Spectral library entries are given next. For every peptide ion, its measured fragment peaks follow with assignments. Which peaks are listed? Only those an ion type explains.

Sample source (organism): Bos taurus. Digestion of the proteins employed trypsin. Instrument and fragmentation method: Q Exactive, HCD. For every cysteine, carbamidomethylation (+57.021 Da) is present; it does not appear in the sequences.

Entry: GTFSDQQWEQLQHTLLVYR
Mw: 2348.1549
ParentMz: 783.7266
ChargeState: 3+
mass_to_charge: [159.076, 159.092, 175.119, 288.134, 338.181, 437.250, 444.185, 550.335, 635.862, 663.422, 700.388, 764.468, 793.428, 848.448, 848.949, 901.528, 912.977, 921.492, 978.998, 1013.999, 1022.516, 1029.585, 1096.052, 1142.679, 1270.728, 1399.766]
rel_int: [198, 769, 273, 545, 298, 238, 162, 290, 160, 220, 374, 353, 815, 176, 534, 505, 539, 284, 505, 267, 999, 388, 199, 244, 191, 162]
assignment: ["b2", "imm. W", "y1", "b3-H2O", "y2", "y3", "int(QWE)", "y4", "y10++", "y5", "y11++", "y6", "y12++", "y13-H2O++", "y13-NH3++", "y7", "y14-NH3++", "y14++", "y15++", "y16-NH3++", "y16++", "y8", "y17++", "y9", "y10", "y11"]
Estimated probability: 99%

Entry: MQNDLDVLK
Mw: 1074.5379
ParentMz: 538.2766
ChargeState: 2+
mass_to_charge: [147.113, 243.080, 260.107, 260.196, 359.265, 458.188, 463.749, 474.291, 587.375, 702.404, 799.420, 816.448, 927.481, 944.511]
rel_int: [363, 205, 342, 222, 152, 149, 185, 110, 179, 206, 91, 999, 332, 188]
assignment: ["y1", "b2-NH3", "b2", "y2", "y3", "int(NDLD)", "y8-H2O++", "y4", "y5", "y6", "y7-NH3", "y7", "y8-NH3", "y8"]
Estimated probability: 99%

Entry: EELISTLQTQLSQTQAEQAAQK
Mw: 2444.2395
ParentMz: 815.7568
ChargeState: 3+
mass_to_charge: [147.113, 259.093, 346.209, 354.166, 372.176, 417.245, 467.250, 485.258, 674.342, 706.852, 745.386, 873.454, 974.491, 1102.557, 1189.587, 1302.660]
rel_int: [383, 519, 303, 705, 999, 319, 281, 262, 496, 729, 818, 517, 661, 329, 699, 308]
assignment: ["y1", "b2", "y3", "b3-H2O", "b3", "y4", "b4-H2O", "b4", "y6", "y13-H2O++", "y7", "y8", "y9", "y10", "y11", "y12"]
Estimated probability: 99%